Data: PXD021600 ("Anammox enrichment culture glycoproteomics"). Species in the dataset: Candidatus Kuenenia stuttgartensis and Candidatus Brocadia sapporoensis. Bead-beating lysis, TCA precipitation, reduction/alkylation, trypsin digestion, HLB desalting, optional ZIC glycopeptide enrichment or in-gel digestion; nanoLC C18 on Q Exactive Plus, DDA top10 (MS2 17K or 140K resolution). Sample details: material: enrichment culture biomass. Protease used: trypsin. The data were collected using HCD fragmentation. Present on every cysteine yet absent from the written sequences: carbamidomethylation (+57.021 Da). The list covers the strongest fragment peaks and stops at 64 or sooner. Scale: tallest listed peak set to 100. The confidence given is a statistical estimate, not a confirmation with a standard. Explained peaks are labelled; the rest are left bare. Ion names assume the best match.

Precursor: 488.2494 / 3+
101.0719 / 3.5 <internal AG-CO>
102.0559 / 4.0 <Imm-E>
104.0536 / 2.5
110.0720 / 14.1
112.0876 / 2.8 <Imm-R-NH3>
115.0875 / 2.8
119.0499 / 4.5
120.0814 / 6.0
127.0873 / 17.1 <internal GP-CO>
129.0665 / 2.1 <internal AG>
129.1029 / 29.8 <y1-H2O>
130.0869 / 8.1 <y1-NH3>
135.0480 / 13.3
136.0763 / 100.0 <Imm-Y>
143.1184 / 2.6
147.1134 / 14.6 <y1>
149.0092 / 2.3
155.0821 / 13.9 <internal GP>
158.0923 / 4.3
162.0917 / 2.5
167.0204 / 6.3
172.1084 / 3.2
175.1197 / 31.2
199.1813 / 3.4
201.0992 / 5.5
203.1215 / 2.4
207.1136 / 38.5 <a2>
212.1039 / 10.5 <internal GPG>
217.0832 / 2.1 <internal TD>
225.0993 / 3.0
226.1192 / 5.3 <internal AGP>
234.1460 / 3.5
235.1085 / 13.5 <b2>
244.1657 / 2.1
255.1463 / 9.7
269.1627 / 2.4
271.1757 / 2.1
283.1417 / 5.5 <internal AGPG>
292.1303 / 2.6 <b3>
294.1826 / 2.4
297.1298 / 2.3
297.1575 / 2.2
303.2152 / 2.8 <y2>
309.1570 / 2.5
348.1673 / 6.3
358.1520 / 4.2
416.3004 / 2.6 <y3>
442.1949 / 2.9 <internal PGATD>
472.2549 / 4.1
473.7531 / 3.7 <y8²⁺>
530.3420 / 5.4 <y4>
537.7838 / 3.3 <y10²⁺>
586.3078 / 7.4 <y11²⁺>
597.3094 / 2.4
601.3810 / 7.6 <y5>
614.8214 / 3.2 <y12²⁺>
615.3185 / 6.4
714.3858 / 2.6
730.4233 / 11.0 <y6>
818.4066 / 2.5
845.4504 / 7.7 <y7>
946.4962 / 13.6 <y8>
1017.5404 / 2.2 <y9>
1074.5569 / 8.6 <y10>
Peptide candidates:
- YAGPGATDEANIRK, 99%
Modifications: none
Formula: C62H99N19O22
Calculated mass: 1461.7212 Da
Precursor error: +3.5 ppm
Share of listed intensity explained: 68%
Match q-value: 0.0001
From protein: dITP/XTP pyrophosphatase (kustc1104, Q1PXA0)
Protein positions: 99-112
Residues the ladder does not order: Y1-A2